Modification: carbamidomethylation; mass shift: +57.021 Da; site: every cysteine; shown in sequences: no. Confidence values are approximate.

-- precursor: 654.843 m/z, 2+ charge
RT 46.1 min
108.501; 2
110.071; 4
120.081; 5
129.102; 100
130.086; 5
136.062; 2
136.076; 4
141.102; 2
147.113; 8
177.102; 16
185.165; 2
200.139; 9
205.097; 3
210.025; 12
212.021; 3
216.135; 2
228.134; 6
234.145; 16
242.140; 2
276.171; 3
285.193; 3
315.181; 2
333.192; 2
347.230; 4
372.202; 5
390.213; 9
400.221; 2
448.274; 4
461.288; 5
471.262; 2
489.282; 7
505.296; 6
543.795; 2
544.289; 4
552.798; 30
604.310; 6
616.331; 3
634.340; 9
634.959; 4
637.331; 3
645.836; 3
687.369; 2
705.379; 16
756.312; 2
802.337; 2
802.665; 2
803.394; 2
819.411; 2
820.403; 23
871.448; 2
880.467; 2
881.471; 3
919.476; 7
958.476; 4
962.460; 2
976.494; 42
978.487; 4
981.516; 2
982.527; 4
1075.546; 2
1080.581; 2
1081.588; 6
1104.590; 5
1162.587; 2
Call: GFKGVDAQ[+0.9840]GTLSK
Estimated confidence: high, 99%
Calculated mass: 1307.6721 Da; Intensity explained: 80%; Bond coverage: 11 of 12; Order not fixed by the main ion series: G1-F2
Ions assigned:
m/z 147.113: y1 +K
m/z 234.145: y2 +S
m/z 347.230: y3 +L
m/z 448.274: y4 +T
m/z 505.296: y5 +G
m/z 634.340: y6 +Q[+0.9840]
m/z 705.379: y7 +A
m/z 820.403: y8 +D
m/z 919.476: y9 +V
m/z 976.494: y10 +G
m/z 1104.590: y11 +K
m/z 552.798: y11^2
m/z 205.097: b2 +GF
m/z 333.192: b3 +K
m/z 390.213: b4 +G
m/z 489.282: b5 +V
m/z 604.310: b6 +D
m/z 962.460: b10
m/z 1075.546: b11 +L
m/z 129.102: y1-H2O
m/z 130.086: y1-NH3
m/z 216.135: y2-H2O
m/z 616.331: y6-H2O
m/z 687.369: y7-H2O
m/z 958.476: y10-H2O
m/z 543.795: y11-H2O^2
m/z 544.289: y11-NH3^2
m/z 315.181: b3-H2O
m/z 372.202: b4-H2O
m/z 177.102: a2
m/z 461.288: a5
m/z 645.836: precursor-H2O^2
m/z 276.171: FK internal
m/z 285.193: KGV internal
m/z 400.221: KGVD internal
m/z 120.081: imm(F)

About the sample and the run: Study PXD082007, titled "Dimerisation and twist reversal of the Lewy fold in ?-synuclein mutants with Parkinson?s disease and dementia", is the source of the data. organism=Homo sapiens. The sample: material: brain; extract: sarkosyl-insoluble fraction; clinical group: Parkinson's disease; method: label-free LC-MS/MS, Q Exactive Plus. The protease here was trypsin. Spectra were acquired by HCD fragmentation.